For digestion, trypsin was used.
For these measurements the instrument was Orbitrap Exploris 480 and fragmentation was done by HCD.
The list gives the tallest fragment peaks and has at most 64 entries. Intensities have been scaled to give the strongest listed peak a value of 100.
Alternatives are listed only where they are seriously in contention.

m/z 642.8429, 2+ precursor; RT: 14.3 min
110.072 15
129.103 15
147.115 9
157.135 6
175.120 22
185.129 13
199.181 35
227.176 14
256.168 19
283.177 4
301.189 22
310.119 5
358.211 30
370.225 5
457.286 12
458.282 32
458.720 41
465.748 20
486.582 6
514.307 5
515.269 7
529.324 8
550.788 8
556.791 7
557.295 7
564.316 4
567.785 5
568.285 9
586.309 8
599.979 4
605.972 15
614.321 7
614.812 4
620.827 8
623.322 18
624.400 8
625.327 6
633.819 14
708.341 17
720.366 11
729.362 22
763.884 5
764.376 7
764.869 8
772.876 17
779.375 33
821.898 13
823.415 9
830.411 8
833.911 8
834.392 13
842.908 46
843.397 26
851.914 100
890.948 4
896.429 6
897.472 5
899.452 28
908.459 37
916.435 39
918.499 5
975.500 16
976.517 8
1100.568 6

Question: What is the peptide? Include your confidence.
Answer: LAAIHAEMTATR (prob. 99%)

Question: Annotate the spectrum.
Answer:
110.072 → imm H
157.135 → a2
175.120 → y1
185.129 → b2
256.168 → b3
458.720 → y8^2
515.269 → y9^2
550.788 → y10^2
586.309 → y11^2
708.341 → y6
779.375 → y7
916.435 → y8
1100.568 → y10